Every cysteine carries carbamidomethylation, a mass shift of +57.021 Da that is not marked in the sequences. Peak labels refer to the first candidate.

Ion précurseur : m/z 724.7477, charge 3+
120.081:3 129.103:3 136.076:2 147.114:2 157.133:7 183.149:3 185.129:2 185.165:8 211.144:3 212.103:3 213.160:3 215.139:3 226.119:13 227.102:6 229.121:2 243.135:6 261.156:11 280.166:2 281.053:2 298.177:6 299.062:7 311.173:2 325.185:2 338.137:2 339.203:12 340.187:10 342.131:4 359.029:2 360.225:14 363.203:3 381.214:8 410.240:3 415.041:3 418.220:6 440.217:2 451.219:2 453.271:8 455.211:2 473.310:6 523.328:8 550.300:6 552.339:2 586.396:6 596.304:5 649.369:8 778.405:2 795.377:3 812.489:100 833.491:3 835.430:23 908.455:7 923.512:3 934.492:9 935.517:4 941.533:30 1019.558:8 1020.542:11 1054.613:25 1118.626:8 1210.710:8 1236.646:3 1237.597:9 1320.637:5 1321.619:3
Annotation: y1-H2O (129.103), y1 (147.114), a2 (157.133), internal LP-CO (183.149), b2 (185.129), internal VL-CO (185.165), internal LP (211.144), internal PN (212.103), internal VL (213.160), internal LE-CO (215.139), internal PQ (226.119), internal EP (227.102), internal VE (229.121), internal LE (243.135), y3 (261.156), internal PNV (311.173), internal LPQ (339.203), internal LEP (340.187), y4 (360.225), b4 (410.240), internal PNVE (440.217), internal PELI (453.271), y5 (473.310), b5 (523.328), internal PQLPN (550.300), internal PELIV (552.339), y6 (586.396), internal PNVEGV (596.304), internal PQLPNV (649.369), y8 (812.489), b8 (833.491), y9-H2O (923.512), y9 (941.533), b10 (1019.558), y10 (1054.613), b11 (1118.626), y12 (1210.710)
Best match: ALPQLPNVEGVLEPELIVGGK (prob. 99%)
Modifications: none | Molecular formula: C99H166N24O30 | Calculated mass: 2171.2202 Da | Explained intensity: 72% | Backbone bonds with an ion: 14 of 20 | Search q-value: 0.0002 | Residues whose order the peaks leave open: A1-L2, P3-Q4, P6-V8, P14-E15

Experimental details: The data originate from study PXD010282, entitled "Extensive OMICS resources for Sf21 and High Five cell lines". Organisms in this study: Spodoptera frugiperda and Trichoplusia ni. Sample details: strain: High Five; material: cells; extract: tryptic peptides, high pH reversed-phase prefractionated; method: MaxQuant Andromeda peak list, HCD FTMS. Cleavage enzyme: trypsin. Peaks come from MaxQuant's processed lists, in which most multiply charged fragments are given as 1+.